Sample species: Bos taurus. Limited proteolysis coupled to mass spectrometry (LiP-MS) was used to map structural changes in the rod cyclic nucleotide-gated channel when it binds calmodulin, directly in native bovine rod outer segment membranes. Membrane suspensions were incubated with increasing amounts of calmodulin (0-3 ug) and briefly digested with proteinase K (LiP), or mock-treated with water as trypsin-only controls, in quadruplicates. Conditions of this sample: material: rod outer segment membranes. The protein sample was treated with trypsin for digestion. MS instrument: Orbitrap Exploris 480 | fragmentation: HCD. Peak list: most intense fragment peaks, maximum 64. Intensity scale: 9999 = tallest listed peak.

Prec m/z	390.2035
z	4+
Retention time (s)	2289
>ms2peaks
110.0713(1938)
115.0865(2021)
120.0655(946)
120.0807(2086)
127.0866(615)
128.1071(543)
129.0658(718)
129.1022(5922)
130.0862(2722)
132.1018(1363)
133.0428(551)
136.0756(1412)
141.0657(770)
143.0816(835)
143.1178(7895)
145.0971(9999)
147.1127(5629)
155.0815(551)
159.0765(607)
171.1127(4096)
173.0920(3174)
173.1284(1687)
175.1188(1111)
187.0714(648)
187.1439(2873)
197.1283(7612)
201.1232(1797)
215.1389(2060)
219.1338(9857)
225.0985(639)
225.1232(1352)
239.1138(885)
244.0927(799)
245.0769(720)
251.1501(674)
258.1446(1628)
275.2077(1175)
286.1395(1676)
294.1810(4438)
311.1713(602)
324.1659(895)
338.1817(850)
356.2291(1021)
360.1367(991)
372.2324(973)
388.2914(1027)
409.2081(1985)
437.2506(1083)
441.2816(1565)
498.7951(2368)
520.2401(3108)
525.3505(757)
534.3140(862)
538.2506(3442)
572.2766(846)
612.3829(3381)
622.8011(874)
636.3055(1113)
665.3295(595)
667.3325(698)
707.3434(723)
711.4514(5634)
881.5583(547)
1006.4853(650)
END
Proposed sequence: VTLTHEEEAC[+57.0215]LKK 90%
Monoisotopic mass: 1556.7868 Da; Precursor mass error: -1.2 ppm; Share of listed intensity explained: 19%; Cleavages seen: 7 of 12; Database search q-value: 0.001; Measured neutral mass: 1556.785 Da; Order not fixed by the main ion series: V1-T2, E6-C10
Fragment ions: imm. H (110.0713); y1-H2O (129.1022); y1-NH3 (130.0862); imm. C(cam) (133.0428); y1 (147.1127); a2 (173.1284); b2 (201.1232); y2 (275.2077); y3 (388.2914); y9++ (572.2766); y10++ (622.8011); y8 (1006.4853)
Apparently also in the isolation window: TADGIVSHLKK (3+, m/z 390.23): b2 (173.0920); y4 (525.3505); y5 (612.3829); y6 (711.4514); y8 (881.5583)